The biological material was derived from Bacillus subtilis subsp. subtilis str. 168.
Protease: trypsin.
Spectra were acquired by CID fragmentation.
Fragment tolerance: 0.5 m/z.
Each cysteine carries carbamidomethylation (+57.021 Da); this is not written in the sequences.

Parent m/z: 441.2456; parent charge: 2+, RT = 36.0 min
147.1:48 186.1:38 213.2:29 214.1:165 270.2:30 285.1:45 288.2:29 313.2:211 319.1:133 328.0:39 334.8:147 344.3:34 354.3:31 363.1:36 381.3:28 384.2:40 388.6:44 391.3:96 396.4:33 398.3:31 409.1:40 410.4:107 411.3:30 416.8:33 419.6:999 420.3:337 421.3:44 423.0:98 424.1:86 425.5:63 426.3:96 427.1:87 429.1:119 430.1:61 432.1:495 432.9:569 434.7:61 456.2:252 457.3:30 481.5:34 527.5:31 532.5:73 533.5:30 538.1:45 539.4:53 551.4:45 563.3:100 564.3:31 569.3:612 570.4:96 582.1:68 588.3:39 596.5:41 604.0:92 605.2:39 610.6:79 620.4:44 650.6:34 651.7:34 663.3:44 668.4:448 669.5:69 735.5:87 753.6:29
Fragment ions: y1 = 147.1, y3 = 319.1, y4 = 456.2, y5 = 569.3, y6 = 668.4, y6(2+) = 334.8, y7(2+) = 391.3, b2 = 214.1, b3 = 313.2, b4 = 426.3, b5 = 563.3, b6 = 620.4, b7 = 735.5, y5-H2O = 551.4, a2 = 186.1, a4 = 398.3, p-H2O(2+) = 432.1, y4 M+1 = 457.3, b5 M+1 = 564.3, y5 M+1 = 570.4, y6 M+1 = 669.5
Peptide: [Carbamyl]-GIVIHGDK
How sure: leaning, 80%
Other possibilities: n/a
Observed mass: 880.477 Da